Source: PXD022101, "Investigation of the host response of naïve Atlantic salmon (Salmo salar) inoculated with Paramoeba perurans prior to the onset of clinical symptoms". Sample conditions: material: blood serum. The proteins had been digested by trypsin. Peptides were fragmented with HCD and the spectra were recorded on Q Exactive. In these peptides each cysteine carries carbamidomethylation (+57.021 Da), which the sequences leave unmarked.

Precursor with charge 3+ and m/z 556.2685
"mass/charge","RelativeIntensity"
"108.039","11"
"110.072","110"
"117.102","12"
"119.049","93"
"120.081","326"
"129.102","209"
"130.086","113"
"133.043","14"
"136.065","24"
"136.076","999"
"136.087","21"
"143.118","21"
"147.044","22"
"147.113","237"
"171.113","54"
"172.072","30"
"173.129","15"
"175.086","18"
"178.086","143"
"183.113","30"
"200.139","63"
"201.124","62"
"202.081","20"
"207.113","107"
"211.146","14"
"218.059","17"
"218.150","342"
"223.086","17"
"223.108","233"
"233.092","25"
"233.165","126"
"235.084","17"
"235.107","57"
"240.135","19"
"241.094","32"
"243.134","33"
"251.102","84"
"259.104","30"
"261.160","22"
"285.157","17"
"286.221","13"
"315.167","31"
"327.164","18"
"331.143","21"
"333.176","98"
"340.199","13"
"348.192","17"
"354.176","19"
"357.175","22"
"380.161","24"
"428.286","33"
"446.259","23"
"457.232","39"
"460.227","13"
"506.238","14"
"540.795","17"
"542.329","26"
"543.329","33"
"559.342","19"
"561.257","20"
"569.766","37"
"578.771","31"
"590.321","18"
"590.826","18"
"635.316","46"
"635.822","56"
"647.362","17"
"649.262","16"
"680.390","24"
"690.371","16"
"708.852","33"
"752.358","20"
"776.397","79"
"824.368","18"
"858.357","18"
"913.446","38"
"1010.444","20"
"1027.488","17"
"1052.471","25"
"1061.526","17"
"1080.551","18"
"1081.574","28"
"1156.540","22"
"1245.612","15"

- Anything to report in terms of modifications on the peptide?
  Nope.

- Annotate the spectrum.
  147.113 y1, 218.150 y2, 333.176 y3, 446.259 y4, 559.342 y5, 776.397 y7, 913.446 y8, 457.232 y8²⁺, 1027.488 y9, 1156.540 y10, 578.771 y10²⁺, 635.316 y11²⁺, 708.852 y12²⁺, 752.358 y13²⁺, 251.102 b2, 129.102 y1-H2O, 130.086 y1-NH3, 200.139 y2-H2O, 201.124 y2-NH3, 315.167 y3-H2O, 569.766 y10-H2O²⁺, 233.092 b2-H2O, 380.161 b3-H2O, 223.108 a2, 207.113 int SF-CO, 218.059 int GC, 233.165 int FI-CO, 235.107 int SF, 243.134 int IE, 261.160 int FI, 331.143 int GCL, 348.192 int SFI, 357.175 int IEN, 110.072 imm. H, 120.081 imm. F, 133.043 imm. C(cam), 136.076 imm. Y, 635.822 y11²⁺+i

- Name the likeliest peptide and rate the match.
  YSFIENHGCLIDAK
Confidence: confident

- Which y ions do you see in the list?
  y1, y2, y3, y4, y5, y7, y8, y9, y10, y11, y12 and y13.